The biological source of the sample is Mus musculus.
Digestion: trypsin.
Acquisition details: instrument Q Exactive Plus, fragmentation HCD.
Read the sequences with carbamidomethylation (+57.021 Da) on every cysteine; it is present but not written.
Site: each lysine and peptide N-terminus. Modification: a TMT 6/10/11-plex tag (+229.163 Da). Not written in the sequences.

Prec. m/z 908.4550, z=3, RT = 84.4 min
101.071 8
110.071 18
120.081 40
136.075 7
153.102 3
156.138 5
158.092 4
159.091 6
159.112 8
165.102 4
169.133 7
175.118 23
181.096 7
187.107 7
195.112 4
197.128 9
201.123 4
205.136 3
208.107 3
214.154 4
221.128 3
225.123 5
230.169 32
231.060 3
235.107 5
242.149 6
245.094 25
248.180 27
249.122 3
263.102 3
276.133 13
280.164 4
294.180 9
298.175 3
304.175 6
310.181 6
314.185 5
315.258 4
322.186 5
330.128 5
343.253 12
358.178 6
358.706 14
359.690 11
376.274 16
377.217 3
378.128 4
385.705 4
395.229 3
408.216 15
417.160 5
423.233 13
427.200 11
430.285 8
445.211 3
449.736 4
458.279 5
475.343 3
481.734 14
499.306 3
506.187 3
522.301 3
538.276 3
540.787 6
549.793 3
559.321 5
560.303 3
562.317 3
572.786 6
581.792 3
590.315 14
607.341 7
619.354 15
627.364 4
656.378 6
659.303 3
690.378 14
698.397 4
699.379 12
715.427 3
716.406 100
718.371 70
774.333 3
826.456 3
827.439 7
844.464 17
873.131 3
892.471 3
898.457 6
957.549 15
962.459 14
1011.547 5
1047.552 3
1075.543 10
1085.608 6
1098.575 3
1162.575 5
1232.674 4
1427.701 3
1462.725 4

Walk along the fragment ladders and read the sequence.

The precursor has m/z 908.4550 and charge 3+, which gives a neutral mass of 2722.343 Da.

Here is the y series, read from the C-terminus and starting from water plus a proton (19.018):
y1 175.118: +156.100 = R
y2 322.186: +147.068 = F
y3 423.233: +101.047 = T
y4 522.301: +99.068 = V
y5 619.354: +97.053 = P
y6 716.406: +97.052 = P
y7 844.464: +128.058 = Q
y8 957.549: +113.085 = L/I
y9 1085.608: +128.059 = Q
y10 1232.674: +147.066 = F
y12 1462.725: +230.051 = tentatively D + D
Difference between MH+ and the last y ion: 1260.63 = residues left unassigned

b-ion series, N-terminus onward, starting at 1.007 (a proton):
b1 343.253: +342.246 = L/I with the terminal +229.16
b2 430.285: +87.032 = S
b3 590.315: +160.030 = C(+57.02)
b4 718.371: +128.056 = Q
b6 962.459: +244.088 = a gap that could be D + E, or M(+15.99) + P
b7 1075.543: +113.084 = L/I
b8 1162.575: +87.032 = S

From b 1162.575, y 1462.725 and the neutral mass: 99.06 = V

Sequence with mass gaps: LSCQ<244.088>LSV<230.051>FQLQPPVTFR. L stands for leucine or isoleucine, which have the same mass.

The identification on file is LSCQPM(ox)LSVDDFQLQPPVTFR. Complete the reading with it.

244.088 Da is PM(ox), whose residues add up to 244.088.
230.051 Da is DD, whose residues add up to 230.054.
Peptide mass: 2722.366 Da (calculated).

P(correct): 0.99
Ions assigned: 716.406 y6; 718.371 b4; 120.081 imm(F); 230.169 tag ion; 245.094 int(PM(ox)); 175.118 y1; 844.464 y7; 619.354 y5; 957.549 y8; 358.706 y6²⁺; 690.378 a4; 962.459 b6; 590.315 b3; 423.233 y3; 276.133 int(FQ); 699.379 y6-NH3; 343.253 b1; 1075.543 b7; 294.180 int(PPV); 197.128 int(PV); 159.112 int(SV-CO); 430.285 b2; 101.071 imm(Q); 169.133 int(PV-CO); 187.107 int(SV); 827.439 y7-NH3; 310.181 y5²⁺; 898.457 b6-CH4SO; 358.178 int(PM(ox)L); 1085.608 y9; 242.149 int(QL); 304.175 y2-H2O; 322.186 y2; 235.107 int(DF-CO); 330.128 int(VDD); 1162.575 b8; 417.160 int(SVDD); 1011.547 b7-CH4SO; 315.258 a1; 1462.725 y12; 158.092 y1-NH3; 195.112 int(PP); 378.128 int(DDF); 201.123 int(LS); 280.164 int(PVT-H2O); 214.154 int(QL-CO); 698.397 y6-H2O; 1232.674 y10; 298.175 int(PVT); 562.317 a3; 395.229 int(PPVT); 1047.552 a7; 522.301 y4; 1427.701 b11-CH4SO; 231.060 int(DD); 826.456 y7-H2O; 249.122 int(TF); 1098.575 b8-CH4SO; 445.211 int(PM(ox)LS); 221.128 int(TF-CO); 506.187 int(DDFQ); 263.102 int(DF); 659.303 int(PM(ox)LSVD)